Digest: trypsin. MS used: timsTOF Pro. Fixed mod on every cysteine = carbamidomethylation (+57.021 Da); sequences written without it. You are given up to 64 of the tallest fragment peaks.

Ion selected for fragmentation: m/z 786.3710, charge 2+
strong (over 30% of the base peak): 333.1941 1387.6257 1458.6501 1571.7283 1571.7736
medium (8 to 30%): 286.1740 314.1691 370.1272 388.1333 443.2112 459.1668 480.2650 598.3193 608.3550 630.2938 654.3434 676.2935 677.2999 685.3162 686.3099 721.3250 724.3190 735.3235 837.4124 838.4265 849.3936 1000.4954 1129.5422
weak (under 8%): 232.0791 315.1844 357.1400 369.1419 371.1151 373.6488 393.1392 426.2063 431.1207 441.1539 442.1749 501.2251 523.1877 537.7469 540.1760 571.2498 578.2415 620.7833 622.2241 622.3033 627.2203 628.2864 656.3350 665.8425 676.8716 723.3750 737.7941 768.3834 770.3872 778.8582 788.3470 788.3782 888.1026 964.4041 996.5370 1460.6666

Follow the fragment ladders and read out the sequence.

Charge 2+ and m/z 786.3710 put the neutral mass of the precursor at 1570.727 Da.

y series, C-terminal end first, starting from the mass of water plus a proton (19.018):
y2 333.1941: +314.1763 = possibly K + W (order not shown)
y3 480.2650: +147.0709 = F
y4 608.3550: +128.0900 = K
y5 723.3750: +115.0200 = D
y6 837.4124: +114.0374 = N
y7 1000.4954: +163.0830 = Y
y8 1129.5422: +129.0468 = maybe E
y10 1387.6257: +258.0835 = maybe E + E
y11 1458.6501: +71.0244 = A
MH+ minus the last y ion: 113.08 = L/I

b series, N-terminal residue first, counted from a proton (1.007):
b(n) 314.1691: +313.1618 = a gap of unknown composition
b(n) 443.2112: +129.0421 = E
b(n) 735.3235: +292.1123 = possibly E + Y (order not shown)
b(n) 964.4041: +229.0806 = possibly D + N (order not shown)

Given the precursor mass, the b ion at 314.1691 and the y ion at 1387.6257 break bonds that are 129.05 apart: E

The steps fix LAEE{129.0468}YNDKF{314.1763}, where a mass stands for residues that they leave open. Leu and Ile weigh the same, so both are written L.

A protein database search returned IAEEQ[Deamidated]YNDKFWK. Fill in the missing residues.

- Q[Deamidated]: calculated 129.043, observed 129.0468
- WK: calculated 314.174, observed 314.1763
Calculated mass 1570.730 Da; observed 1570.727 Da.

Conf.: strong, 95%
Peak identities: {"y10": 1387.6257, "y11": 1458.6501, "y2": 333.1941, "y4": 608.3550, "y7": 1000.4954, "y11-NH3 2+": 721.3250, "y3": 480.2650, "y6": 837.4124, "y8": 1129.5422, "b3": 314.1691, "y10-H2O 2+": 685.3162, "b4": 443.2112, "b6": 735.3235, "a3": 286.1740, "y9-H2O 2+": 620.7833, "y5": 723.3750, "y2-H2O": 315.1844, "b8": 964.4041, "b9-H2O 2+": 537.7469, "YND internal": 393.1392}